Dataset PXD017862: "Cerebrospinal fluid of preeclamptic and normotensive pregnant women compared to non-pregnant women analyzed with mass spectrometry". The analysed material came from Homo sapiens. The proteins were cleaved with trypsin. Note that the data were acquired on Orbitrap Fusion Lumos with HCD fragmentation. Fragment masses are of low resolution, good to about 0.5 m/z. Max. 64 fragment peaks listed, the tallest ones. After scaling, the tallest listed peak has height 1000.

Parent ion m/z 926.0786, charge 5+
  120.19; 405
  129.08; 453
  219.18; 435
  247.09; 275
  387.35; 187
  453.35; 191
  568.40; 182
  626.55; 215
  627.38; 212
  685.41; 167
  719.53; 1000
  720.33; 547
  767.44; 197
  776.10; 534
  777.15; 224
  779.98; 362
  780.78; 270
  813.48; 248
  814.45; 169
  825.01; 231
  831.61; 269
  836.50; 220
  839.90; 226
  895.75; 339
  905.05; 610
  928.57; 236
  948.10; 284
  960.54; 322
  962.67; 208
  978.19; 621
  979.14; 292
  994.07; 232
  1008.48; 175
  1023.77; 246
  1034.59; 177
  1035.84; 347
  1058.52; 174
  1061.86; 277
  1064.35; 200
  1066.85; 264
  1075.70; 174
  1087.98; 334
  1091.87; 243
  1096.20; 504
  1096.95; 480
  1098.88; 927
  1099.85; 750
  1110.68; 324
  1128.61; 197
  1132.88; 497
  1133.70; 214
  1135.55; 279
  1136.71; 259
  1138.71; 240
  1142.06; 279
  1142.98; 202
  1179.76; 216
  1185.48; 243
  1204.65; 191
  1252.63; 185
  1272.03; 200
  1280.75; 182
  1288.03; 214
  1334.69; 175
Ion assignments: imm(F) at 120.19, a2 at 219.18, b2 at 247.09, y3 at 387.35, y10++ at 626.55, y6 at 685.41, y12++ at 719.53, y13++ at 776.10, b13++ at 779.98, y7 at 813.48, y7 iso1 at 814.45, y14++ at 839.90, y23+++ at 948.10, y8 at 960.54, y16++ at 978.19, y25+++ at 1023.77, y17++ at 1034.59, b9-NH3 at 1058.52, b9 at 1075.70, y27+++ at 1098.88, b19++ at 1135.55, b10 at 1204.65, y32+++ at 1288.03
Call: VFDEFKPLVEEPQNLIKQ(+0.98)NC(+57.02)ELFEQLGEYKFQNALLVR [20%]; VFDEFKPLVEEPQNLIKQN(+0.98)C(+57.02)ELFEQLGEYKFQNALLVR [15%]; VFDEFKPLVEEPQNLIKQNC(+57.02)ELFEQLGEYKFQNALLVR via the M+1 peak [15%]; VFDEFKPLVEEPQN(+0.98)LIKQNC(+57.02)ELFEQLGEYKFQNALLVR [15%]; another sequence or form [35%]
Measured neutral mass: 4625.357 Da